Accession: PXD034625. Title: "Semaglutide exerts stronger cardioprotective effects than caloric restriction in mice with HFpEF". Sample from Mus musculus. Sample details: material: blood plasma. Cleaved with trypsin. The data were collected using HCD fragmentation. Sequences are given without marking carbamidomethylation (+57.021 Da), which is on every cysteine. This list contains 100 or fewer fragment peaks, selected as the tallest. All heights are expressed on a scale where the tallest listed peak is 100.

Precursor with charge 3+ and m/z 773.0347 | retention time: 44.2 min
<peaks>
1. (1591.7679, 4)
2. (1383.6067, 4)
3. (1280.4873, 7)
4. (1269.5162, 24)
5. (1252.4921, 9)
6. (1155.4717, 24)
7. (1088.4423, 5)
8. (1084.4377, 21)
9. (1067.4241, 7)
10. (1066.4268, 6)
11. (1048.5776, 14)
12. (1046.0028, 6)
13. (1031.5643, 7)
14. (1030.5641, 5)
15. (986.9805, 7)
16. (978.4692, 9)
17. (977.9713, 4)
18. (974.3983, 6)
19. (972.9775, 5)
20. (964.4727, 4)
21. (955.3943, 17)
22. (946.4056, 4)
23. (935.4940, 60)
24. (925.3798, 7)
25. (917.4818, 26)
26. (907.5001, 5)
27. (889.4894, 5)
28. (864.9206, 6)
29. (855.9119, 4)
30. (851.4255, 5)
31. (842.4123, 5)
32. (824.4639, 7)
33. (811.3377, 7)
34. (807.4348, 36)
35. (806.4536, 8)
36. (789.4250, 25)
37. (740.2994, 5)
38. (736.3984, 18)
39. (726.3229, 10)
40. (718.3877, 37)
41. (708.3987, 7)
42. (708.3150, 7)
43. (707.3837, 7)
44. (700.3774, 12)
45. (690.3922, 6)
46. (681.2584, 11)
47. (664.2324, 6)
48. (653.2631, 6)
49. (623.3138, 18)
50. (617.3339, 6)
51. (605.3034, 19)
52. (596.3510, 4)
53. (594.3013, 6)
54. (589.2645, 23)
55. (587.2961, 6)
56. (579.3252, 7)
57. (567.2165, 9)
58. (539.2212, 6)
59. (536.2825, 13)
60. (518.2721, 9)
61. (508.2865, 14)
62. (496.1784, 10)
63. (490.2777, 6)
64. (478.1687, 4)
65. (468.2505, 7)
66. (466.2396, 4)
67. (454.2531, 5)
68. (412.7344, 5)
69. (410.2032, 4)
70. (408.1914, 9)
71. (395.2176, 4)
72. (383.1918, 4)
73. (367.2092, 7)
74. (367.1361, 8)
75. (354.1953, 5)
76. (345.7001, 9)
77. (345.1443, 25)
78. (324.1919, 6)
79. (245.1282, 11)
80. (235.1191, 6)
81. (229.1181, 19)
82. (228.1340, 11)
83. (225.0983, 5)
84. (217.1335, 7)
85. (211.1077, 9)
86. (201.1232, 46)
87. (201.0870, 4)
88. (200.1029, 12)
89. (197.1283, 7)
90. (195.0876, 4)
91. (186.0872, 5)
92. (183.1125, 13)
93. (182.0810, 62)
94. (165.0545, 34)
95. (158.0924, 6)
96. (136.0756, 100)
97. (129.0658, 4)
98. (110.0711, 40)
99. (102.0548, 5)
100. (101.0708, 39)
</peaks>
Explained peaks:
- Q immonium, 101.0708
- a1, 102.0548
- H immonium, 110.0711
- Y immonium, 136.0756
- int NA-CO, 158.0924
- y1, 182.0810
- int NA, 186.0872
- int GH, 195.0876
- int AQ, 200.1029
- int AE, 201.0870
- a2, 201.1232
- b2-H2O, 211.1077
- int PF-CO, 217.1335
- int HS, 225.0983
- int LN, 228.1340
- b2, 229.1181
- int HP, 235.1191
- int PF, 245.1282
- b3-H2O, 324.1919
- y2, 345.1443
- int NDH, 367.1361
- b8-H2O²⁺, 395.2176
- int PFY, 408.1914
- b9²⁺, 468.2505
- int ENDH, 496.1784
- a5, 508.2865
- b5-H2O, 518.2721
- b5, 536.2825
- y4, 589.2645
- b6-H2O, 605.3034
- b12²⁺, 617.3339
- b6, 623.3138
- a7, 708.3987
- b7-H2O, 718.3877
- y5, 726.3229
- b7, 736.3984
- b8-H2O, 789.4250
- b8, 807.4348
- b16-H2O²⁺, 855.9119
- b16²⁺, 864.9206
- a9, 907.5001
- b9-H2O, 917.4818
- b9, 935.4940
- y7, 955.3943
- b18-H2O²⁺, 977.9713
- b18-NH3²⁺, 978.4692
- b18²⁺, 986.9805
- b10-H2O, 1030.5641
- b10, 1048.5776
- y8-H2O, 1066.4268
- y8-H2O isotope, 1067.4241
- y8, 1084.4377
- y9, 1155.4717
- y10-NH3, 1252.4921
- y10, 1269.5162
- b15, 1591.7679
Plausible peptides:
1) EVLGHSIAQLNAENDHPFYY [99%]
Monoisotopic mass: 2316.0811 Da; Cleavages seen: 14 of 19; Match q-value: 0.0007; Protein match: Kininogen-1 (Kng1, O08677); Taxon: Mus musculus; Neutral mass: 2316.082 Da; Residues whose order the peaks leave open: E1-V2, L3-H5, N14-D15, P17-F18